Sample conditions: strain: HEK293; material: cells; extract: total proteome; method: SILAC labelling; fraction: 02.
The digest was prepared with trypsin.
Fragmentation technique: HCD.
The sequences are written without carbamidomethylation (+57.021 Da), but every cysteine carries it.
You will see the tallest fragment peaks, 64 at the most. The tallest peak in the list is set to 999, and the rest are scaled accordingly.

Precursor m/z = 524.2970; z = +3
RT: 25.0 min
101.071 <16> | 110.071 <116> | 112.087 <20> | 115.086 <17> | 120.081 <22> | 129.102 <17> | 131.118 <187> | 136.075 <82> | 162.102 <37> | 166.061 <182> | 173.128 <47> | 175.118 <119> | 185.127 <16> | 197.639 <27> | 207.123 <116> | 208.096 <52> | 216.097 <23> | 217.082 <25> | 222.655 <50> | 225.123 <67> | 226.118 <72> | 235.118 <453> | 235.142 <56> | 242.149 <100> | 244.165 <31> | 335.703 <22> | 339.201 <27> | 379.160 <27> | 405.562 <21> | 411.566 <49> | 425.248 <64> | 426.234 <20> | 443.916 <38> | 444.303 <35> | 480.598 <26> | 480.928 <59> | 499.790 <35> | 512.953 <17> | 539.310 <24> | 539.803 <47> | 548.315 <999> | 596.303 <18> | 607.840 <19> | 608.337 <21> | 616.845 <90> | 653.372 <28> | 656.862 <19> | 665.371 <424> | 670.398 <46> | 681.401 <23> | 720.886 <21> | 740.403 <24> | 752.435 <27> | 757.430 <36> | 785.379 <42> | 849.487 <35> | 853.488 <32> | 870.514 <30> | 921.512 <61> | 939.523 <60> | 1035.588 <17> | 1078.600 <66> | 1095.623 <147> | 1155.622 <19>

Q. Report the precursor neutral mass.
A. The neutral mass is 1569.869 Da, from (m/z − 1.00728) × 3.

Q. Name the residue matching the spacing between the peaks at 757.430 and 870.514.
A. Subtraction gives 113.084, which matches the residue mass of leucine or isoleucine (L/I) (113.084).

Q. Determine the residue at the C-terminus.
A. R (arginine).

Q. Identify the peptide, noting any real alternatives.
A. LQPHPQLSPEIRR (99%)

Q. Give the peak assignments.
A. [(175.118, "y1"), (444.303, "y3"), (222.655, "y3^2"), (670.398, "y5"), (335.703, "y5^2"), (757.430, "y6"), (870.514, "y7"), (499.790, "y8^2"), (1095.623, "y9"), (548.315, "y9^2"), (616.845, "y10^2"), (411.566, "y10^3"), (665.371, "y11^2"), (443.916, "y11^3"), (242.149, "b2"), (339.201, "b3"), (653.372, "y5-NH3"), (740.403, "y6-NH3"), (853.488, "y7-NH3"), (1078.600, "y9-NH3"), (539.310, "y9-H2O^2"), (539.803, "y9-NH3^2"), (607.840, "y10-H2O^2"), (608.337, "y10-NH3^2"), (656.862, "y11-NH3^2"), (720.886, "y12-NH3^2"), (225.123, "b2-NH3"), (207.123, "int. PH-CO"), (226.118, "int. QP"), (235.118, "int. PH"), (426.234, "int. PQLS"), (101.071, "Q immonium"), (110.071, "H immonium"), (112.087, "R-NH3 immonium")]